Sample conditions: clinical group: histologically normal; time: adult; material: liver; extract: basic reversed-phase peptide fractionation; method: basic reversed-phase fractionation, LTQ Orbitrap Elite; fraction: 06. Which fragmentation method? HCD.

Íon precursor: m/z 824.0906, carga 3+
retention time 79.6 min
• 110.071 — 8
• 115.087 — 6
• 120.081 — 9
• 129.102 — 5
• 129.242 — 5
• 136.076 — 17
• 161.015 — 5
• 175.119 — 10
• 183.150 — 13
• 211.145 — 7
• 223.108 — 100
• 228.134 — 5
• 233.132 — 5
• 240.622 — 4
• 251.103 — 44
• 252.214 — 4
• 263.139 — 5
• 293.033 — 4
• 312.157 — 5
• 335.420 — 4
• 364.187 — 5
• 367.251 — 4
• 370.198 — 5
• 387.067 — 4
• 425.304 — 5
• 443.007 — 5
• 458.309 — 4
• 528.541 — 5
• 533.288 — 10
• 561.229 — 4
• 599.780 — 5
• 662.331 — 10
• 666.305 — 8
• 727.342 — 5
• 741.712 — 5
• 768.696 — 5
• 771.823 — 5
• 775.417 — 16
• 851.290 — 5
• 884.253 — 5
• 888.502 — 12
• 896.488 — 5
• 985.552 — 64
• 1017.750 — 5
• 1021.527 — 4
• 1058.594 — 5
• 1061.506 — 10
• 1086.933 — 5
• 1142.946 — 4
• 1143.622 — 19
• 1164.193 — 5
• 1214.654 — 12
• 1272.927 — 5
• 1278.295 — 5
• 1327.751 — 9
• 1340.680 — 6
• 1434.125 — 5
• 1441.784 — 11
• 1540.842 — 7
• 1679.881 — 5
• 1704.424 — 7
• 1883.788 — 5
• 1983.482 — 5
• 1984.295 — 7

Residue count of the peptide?
22 amino acid residues.

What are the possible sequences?
SYLGPQM(ox)HVNLASAPLLEQVMR
Probability correct: 0.99

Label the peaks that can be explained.
mz,ion
175.119,y1
533.288,y4
662.331,y5
775.417,y6
888.502,y7
985.552,y8
1143.622,y10
1214.654,y11
1327.751,y12
1441.784,y13
1540.842,y14
251.103,b2
364.187,b3
223.108,a2
183.150,internal PL-CO
211.145,internal PL
228.134,internal NL
110.071,imm H
136.076,imm Y